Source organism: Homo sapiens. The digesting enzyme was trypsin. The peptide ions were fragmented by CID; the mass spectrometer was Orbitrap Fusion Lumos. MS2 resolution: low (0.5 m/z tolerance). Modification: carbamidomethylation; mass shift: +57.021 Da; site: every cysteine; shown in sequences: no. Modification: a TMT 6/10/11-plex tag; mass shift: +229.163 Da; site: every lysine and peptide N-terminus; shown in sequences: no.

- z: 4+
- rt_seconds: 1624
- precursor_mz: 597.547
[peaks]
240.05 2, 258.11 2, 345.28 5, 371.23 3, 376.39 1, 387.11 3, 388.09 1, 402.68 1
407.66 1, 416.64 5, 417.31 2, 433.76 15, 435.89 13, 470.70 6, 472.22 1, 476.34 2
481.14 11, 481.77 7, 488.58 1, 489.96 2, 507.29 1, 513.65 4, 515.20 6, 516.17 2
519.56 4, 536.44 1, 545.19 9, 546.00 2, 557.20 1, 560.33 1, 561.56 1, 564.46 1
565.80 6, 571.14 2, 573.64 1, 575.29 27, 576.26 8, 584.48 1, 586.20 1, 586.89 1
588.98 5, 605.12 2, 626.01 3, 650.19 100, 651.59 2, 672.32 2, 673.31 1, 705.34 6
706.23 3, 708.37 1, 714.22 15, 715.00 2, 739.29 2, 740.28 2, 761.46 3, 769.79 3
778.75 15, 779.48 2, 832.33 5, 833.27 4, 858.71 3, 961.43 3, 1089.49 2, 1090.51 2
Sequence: SEEPCEQPLLVHPSGDHAR - 99%
PTMs: only the fixed ones; Elemental formula: C98[13C]4H160N29[15N]O34S; Species: Homo sapiens
Fragment assignments: 433.76 y12(3+) | 481.14 y4-NH3 or b6(2+) | 545.19 y10(2+) or b7(2+) | 575.29 b3 | 576.26 b3 isotope | 650.19 y12(2+) or b9(2+) | 672.32 b4 | 673.31 b4 isotope | 714.22 y13(2+) | 739.29 y7 | 778.75 y14(2+) | 832.33 b5 | 858.71 y15(2+) | 961.43 b6